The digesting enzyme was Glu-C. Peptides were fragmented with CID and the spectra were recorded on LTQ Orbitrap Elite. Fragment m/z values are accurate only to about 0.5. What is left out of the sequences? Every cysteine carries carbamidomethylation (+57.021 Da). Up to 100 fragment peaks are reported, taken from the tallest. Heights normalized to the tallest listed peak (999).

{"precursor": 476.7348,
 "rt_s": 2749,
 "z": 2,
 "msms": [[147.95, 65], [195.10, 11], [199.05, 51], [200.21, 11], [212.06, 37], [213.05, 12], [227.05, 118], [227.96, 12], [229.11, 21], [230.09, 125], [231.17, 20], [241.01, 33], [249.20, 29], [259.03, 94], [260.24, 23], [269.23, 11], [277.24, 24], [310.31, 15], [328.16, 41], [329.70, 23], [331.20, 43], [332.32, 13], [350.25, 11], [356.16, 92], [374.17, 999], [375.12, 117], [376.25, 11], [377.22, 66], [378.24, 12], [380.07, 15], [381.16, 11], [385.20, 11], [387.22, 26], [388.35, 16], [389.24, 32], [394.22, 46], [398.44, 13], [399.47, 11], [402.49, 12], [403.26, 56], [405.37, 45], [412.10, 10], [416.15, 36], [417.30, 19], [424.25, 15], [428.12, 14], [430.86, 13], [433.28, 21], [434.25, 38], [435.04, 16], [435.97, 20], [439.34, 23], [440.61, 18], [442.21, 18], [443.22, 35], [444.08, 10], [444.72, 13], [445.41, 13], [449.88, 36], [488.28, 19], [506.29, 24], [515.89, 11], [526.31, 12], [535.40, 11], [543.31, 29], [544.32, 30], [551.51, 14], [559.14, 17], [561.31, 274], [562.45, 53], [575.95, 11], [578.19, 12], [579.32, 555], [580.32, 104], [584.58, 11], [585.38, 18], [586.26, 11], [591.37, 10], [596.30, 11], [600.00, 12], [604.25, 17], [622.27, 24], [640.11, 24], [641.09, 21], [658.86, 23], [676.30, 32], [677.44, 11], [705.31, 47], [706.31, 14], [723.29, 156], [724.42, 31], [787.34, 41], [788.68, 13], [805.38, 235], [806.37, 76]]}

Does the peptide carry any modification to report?
The answer is no.

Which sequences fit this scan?
TKTFTPEE
Assignment confidence: 0.99

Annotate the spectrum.
374.17: y3; 579.32: b5; 561.31: b5-H2O; 805.38: b7; 723.29: y6; 230.09: b2; 375.12: y3 iso1; 580.32: b5 iso1; 259.03: y2-H2O; 356.16: y3-H2O; 806.37: b7 iso1; 147.95: y1; 562.45: b5-H2O iso1; 705.31: y6-H2O; 331.20: b3; 787.34: b7-H2O; 212.06: b2-H2O; 676.30: b6; 724.42: y6 iso1; 622.27: y5; 706.31: y6-H2O iso1; 677.44: b6 iso1

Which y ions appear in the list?
y1, y3, y5 and y6.